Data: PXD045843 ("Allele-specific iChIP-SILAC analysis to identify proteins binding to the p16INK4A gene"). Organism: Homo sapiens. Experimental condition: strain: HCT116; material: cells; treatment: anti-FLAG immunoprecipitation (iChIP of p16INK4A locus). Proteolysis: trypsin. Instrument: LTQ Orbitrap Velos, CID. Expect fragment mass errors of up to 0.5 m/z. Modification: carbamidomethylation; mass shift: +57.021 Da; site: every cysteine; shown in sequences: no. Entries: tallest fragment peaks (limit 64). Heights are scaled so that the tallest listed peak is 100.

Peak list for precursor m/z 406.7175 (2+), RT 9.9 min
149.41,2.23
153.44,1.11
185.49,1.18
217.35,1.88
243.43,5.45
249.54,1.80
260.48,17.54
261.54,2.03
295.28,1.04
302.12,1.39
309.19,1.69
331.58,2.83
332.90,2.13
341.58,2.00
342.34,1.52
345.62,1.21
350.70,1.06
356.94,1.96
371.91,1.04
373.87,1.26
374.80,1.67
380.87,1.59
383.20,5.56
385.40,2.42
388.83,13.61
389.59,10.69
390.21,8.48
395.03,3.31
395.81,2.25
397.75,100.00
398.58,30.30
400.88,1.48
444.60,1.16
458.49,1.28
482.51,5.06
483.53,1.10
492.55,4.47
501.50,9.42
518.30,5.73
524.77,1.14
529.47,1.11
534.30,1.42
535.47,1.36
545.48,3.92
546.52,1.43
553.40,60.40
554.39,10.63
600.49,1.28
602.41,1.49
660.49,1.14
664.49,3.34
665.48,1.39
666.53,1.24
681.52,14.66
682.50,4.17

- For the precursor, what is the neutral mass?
  811.420 Da; that is (m/z − 1.00728) times 2.

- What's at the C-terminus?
  Lysine, symbol K.

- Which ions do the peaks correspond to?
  {"y4+": 482.51, "y5+": 553.40, "y6+": 681.52, "y6++": 341.58, "b2+": 260.48, "y6-NH3+": 664.49, "b2-NH3+": 243.43, "parent-H2O++": 397.75, "y4+ iso1": 483.53, "y5+ iso1": 554.39, "y6-NH3+ iso1": 665.48, "y6+ iso1": 682.50}

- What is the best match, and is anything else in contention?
  MQASIEK[Label:13C(6)] (90%)

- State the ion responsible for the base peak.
  That's parent-H2O++ at m/z 397.75, in other words the whole peptide after loss of water.

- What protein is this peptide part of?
  Nucleophosmin (NPM1, P06748), residues 251 to 257.

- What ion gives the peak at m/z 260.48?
  For m/z 260.48, the assignment is b2+: the first 2 residues (MQ), charge 1+.

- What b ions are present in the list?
  b2.